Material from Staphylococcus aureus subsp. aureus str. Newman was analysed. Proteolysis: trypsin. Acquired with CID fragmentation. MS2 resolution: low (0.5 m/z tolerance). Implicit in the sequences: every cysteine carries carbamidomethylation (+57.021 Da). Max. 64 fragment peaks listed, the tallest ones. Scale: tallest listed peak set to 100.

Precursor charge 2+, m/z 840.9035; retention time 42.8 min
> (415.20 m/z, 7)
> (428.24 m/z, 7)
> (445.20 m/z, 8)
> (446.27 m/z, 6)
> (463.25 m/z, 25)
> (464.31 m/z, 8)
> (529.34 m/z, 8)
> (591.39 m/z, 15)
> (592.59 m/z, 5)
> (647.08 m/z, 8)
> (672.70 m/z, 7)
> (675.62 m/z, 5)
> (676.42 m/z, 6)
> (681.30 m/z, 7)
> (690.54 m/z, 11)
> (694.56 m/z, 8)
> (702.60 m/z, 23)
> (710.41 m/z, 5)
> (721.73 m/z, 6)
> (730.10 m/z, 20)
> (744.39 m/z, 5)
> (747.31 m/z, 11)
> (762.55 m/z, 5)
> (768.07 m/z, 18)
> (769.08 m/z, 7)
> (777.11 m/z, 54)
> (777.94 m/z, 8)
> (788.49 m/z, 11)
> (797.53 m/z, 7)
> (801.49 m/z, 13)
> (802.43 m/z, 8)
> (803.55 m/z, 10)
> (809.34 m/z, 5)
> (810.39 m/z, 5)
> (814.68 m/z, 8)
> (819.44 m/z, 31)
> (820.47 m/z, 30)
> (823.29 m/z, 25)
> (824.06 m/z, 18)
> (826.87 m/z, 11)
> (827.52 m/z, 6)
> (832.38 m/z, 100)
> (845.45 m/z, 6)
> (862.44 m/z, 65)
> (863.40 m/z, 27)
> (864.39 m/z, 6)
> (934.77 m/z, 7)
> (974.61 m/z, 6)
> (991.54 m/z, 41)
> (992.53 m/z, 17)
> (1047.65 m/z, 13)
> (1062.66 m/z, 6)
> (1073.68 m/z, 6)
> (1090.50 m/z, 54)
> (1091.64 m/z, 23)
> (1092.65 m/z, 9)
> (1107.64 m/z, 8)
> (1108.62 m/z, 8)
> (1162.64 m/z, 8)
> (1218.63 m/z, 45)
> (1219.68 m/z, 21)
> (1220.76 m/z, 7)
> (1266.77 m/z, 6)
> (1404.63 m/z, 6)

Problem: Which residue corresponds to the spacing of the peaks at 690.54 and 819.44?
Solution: The residue mass of glutamate (E) is 129.04, which matches the gap of 128.90.

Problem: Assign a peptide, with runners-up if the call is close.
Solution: REENFADEVKGQMK, probability 0.99

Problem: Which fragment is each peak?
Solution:
- 415.20: b3
- 445.20: y4-H2O
- 463.25: y4
- 464.31: y4 M+1
- 529.34: b4
- 591.39: y5
- 676.42: b5
- 690.54: y6
- 702.60: b12^2
- 747.31: b6
- 768.07: b13^2
- 801.49: y7-H2O
- 819.44: y7
- 832.38: prec-H2O^2
- 845.45: b7-NH3
- 862.44: b7
- 863.40: b7 M+1
- 991.54: b8
- 992.53: b8 M+1
- 1090.50: b9
- 1091.64: b9 M+1
- 1218.63: b10
- 1219.68: b10 M+1
- 1266.77: y11

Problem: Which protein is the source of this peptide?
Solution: Elongation factor Ts (tsf, A6QGF7), residues 280 to 293.

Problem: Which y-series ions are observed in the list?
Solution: y4, y5, y6, y7 and y11.